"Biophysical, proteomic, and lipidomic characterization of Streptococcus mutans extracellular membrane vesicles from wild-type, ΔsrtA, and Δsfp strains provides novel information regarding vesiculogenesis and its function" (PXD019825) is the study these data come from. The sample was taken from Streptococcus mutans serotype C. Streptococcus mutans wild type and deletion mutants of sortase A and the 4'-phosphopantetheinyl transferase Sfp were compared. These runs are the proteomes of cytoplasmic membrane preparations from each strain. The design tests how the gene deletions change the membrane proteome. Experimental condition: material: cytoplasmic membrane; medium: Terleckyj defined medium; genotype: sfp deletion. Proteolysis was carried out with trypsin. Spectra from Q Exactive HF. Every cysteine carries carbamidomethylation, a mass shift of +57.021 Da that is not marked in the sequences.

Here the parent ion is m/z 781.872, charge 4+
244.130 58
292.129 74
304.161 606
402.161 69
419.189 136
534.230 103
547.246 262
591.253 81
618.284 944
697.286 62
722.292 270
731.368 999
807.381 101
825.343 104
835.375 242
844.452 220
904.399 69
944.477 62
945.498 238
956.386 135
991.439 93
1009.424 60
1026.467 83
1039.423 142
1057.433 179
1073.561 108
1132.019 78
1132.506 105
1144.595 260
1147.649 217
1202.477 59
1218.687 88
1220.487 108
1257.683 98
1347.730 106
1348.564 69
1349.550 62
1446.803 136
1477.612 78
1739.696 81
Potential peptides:
- SDAQTGHQMTYQEFDKIAQTLIAQDER [almost certain, 99%]
Molecular formula: C132H206N38O48S
Share of listed intensity explained: 77%
Backbone bonds with an ion: 19 of 26
Taxon: Streptococcus mutans
Precursor neutral mass: 3123.459 Da
Peak identities:
y2	304.161
y3	419.189
y4	547.246
y5	618.284
y6	731.368
y7	844.452
y8	945.498
y9	1073.561
y10	1144.595
y11	1257.683
b4	402.161
b7	697.286
b8	825.343
b9	956.386
b10	1057.433
b11	1220.487
b12	1348.564
b13	1477.612
b15	1739.696
b18^2	1026.467
y16-NH3^2	944.477
b10-H2O	1039.423
b11-H2O	1202.477
b20-H2O^2	1132.019
b20-NH3^2	1132.506
int DK	244.130
int YQ	292.129